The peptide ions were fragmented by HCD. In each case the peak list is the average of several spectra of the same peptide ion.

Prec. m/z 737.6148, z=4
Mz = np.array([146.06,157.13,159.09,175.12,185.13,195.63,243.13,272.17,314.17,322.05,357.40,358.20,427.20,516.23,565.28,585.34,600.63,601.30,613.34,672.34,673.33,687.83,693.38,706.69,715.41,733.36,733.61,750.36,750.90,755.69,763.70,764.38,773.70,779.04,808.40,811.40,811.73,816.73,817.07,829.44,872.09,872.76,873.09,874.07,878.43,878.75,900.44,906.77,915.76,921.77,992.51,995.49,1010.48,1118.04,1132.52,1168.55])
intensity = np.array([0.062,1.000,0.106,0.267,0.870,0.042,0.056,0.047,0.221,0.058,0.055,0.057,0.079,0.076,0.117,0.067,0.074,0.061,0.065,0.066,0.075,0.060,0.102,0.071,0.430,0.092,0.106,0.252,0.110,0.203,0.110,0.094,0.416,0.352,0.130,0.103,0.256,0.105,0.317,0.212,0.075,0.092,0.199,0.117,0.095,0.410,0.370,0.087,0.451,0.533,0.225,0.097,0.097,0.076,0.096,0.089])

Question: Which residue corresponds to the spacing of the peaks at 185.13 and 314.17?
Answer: gap=129.04; residue=glutamate (E); residue mass=129.04

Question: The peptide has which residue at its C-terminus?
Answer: Arginine, symbol R.

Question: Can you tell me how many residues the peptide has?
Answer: It contains 23 residues.

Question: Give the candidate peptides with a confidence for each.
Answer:
* ALEW(ox)LADIW(ox)W(ox)DDKKHYNPSLKDR (confident, 99%)

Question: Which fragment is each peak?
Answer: 157.13 is a2 | 159.09 is imm(W) | 175.12 is y1 | 185.13 is b2 | 243.13 is int LE | 314.17 is b3 | 358.20 is y6²⁺ | 516.23 is b4 | 565.28 is y9²⁺ | 693.38 is y11²⁺ | 715.41 is y6 | 733.36 is prec-NH3⁴⁺ | 733.61 is prec-NH3⁴⁺ isotope | 750.90 is y12²⁺ | 773.70 is y18³⁺ | 808.40 is y13²⁺ | 811.40 is y19³⁺ | 811.73 is y19³⁺ isotope | 829.44 is y7 | 878.75 is y20³⁺ | 900.44 is y14-H2O²⁺ | 921.77 is y21³⁺ | 992.51 is y8 | 1010.48 is y15²⁺

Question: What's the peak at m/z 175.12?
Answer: The ion observed at m/z 175.12 is y1. It represents the last residue (R), charge 1+.

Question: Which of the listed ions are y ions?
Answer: y1, y6, y7, y8, y9, y11, y12, y13, y15, y18, y19, y20 and y21.